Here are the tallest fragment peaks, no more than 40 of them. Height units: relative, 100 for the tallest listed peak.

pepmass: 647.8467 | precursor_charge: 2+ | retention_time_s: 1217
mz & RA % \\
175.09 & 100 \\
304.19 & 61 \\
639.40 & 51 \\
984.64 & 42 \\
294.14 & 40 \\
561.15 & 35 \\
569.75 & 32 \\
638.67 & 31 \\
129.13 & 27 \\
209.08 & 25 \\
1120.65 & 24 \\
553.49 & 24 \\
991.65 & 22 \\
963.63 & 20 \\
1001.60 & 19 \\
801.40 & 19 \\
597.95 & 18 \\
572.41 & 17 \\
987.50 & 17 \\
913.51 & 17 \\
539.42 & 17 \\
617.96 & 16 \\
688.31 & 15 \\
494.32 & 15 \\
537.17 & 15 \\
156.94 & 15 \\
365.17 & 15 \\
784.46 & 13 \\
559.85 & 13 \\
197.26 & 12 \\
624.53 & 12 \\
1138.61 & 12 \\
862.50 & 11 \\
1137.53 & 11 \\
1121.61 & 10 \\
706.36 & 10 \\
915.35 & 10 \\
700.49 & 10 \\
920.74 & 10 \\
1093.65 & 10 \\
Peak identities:
y1 +R 175.09
y2 +E 304.19
y5 +VRE 688.31
y6 +I 801.40
y8 +AE 1001.60
y9 +H 1138.61
y9^2+ 569.75
b2 +VG 156.94
b3 +H 294.14
b4 +A 365.17
b5 +E 494.32
b7 +IV 706.36
b8 +R 862.50
b9 +E 991.65
b10 +E 1120.65
y4-NH3 572.41
y6-NH3 784.46
y7-NH3 913.51
a2 129.13
b10^2+ or y9-H2O^2+ 561.15
parent-H2O^2+ 638.67
b10 isotope 1121.61
Putative IDs:
1. VGHAEIVREER 99%
Calculated monoisotopic mass: 1293.6789 Da; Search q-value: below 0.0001; From protein: Exodeoxyribonuclease III protein XthA (xthA, I7F6R7); Residues: 234-244; Order not shown by the fragments: V1-G2

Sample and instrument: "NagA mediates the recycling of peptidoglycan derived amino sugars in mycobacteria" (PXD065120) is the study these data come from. Taxon: Mycolicibacterium smegmatis. Sample conditions: material: whole cells; medium: Middlebrook 7H9; time: mid-exponential phase (OD600 0.8); genotype: nagA deletion mutant. The sample was digested using trypsin. Measured on Orbitrap Fusion. The fragment scans are low resolution (about ±0.5 m/z).